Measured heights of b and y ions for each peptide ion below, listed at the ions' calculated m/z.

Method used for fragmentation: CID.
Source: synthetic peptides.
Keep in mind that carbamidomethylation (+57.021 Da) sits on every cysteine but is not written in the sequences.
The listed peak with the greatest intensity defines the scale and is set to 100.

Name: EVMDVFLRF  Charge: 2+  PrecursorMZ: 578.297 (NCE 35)
166.086=14 y1
229.118=12 b2
322.187=55 y2
341.208=1 y5^2+
360.159=7 b3
435.271=64 y3
464.241=14 y7^2+
475.186=10 b4
495.758=100 b8^2+
513.776=4 y8^2+
582.340=6 y4
681.408=18 y5
721.323=6 b6
796.435=29 y6
834.407=26 b7
927.476=32 y7
990.508=33 b8
1026.544=2 y8

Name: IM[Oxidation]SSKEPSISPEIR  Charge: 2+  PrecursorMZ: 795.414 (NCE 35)
261.127=3 b2
288.203=8 y2
348.159=2 b3
417.246=3 y3
435.191=2 b4
514.298=10 y4
563.286=5 b5
578.322=3 y10^2+
601.330=21 y5
621.838=3 y11^2+
665.354=11 y12^2+
692.328=25 b6
714.414=2 y6
738.872=10 y13^2+
801.446=2 y7
898.499=100 y8
989.497=8 b9
1027.542=31 y9
1076.529=4 b10
1155.637=8 y10
1242.669=3 y11
1302.625=9 b12
1329.701=11 y12
1415.709=2 b13

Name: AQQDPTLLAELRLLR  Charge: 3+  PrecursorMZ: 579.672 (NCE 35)
200.103=6 b2
328.162=2 b3
443.188=2 b4
647.914=13 y11^2+
705.427=24 y12^2+
769.457=100 y13^2+

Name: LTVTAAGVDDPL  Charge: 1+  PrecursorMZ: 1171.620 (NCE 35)
486.292=2 b5
557.329=5 b6
558.277=2 y5
614.351=7 b7
615.298=13 y6
686.336=15 y7
713.419=18 b8
757.373=7 y8
828.446=15 b9
858.420=10 y9
943.473=100 b10
957.489=4 y10
1040.526=3 b11

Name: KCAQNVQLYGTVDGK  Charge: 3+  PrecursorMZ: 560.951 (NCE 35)
204.134=6 y2
288.653=2 y6^2+
301.639=4 b5^2+
319.161=8 y3
351.174=52 b6^2+
360.170=12 b3
370.185=22 y7^2+
415.203=52 b7^2+
418.230=11 y4
426.727=21 y8^2+
471.745=74 b8^2+
488.229=14 b4
490.756=7 y9^2+
519.277=18 y5
540.290=9 y10^2+
553.277=67 b9^2+
576.299=100 y6
581.787=11 b10^2+
597.312=4 y11^2+
602.271=19 b5
632.311=5 b11^2+
661.341=2 y12^2+
681.845=9 b12^2+
696.859=2 y13^2+
701.340=31 b6
739.362=96 y7
767.870=2 b14^2+
776.875=1 y14^2+
829.398=15 b7
852.446=49 y8
942.483=10 b8
980.505=31 y9

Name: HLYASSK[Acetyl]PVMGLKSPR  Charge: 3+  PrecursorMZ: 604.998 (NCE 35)
243.129=1 b4^2+
244.153=1 y4^2+
251.150=16 b2
272.172=2 y2
359.204=5 y3
394.726=2 y7^2+
414.214=3 b3
415.214=1 b7^2+
444.260=1 y8^2+
463.740=2 b8^2+
485.251=4 b4
487.299=5 y4
492.787=9 y9^2+
513.274=3 b9^2+
572.283=4 b5
577.839=4 y10^2+
578.795=3 b10^2+
621.355=2 y11^2+
657.404=9 y6
659.315=2 b6
663.847=1 b12^2+
664.871=10 y12^2+
700.390=15 y13^2+
771.411=1 b14^2+
781.922=100 y14^2+
788.445=8 y7
819.937=1 b15^2+
829.420=10 b7
838.464=22 y15^2+
887.513=2 y8
984.566=13 y9
1025.542=2 b9

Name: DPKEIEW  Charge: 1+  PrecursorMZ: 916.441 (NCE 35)
470.225=2 b4
583.309=5 b5
704.361=7 y5
712.351=14 b6
801.414=100 y6

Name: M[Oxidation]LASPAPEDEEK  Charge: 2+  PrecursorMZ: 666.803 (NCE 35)
261.127=30 b2
276.155=1 y2
332.164=24 b3
405.198=1 y3
419.196=29 b4
457.709=3 y8^2+
501.225=1 y9^2+
520.225=3 y4
587.286=12 b6
649.268=4 y5
746.320=25 y6
813.381=1 b8
817.357=4 y7
914.410=100 y8
928.408=3 b9
1001.442=77 y9
1057.451=2 b10
1072.479=41 y10
1186.493=3 b11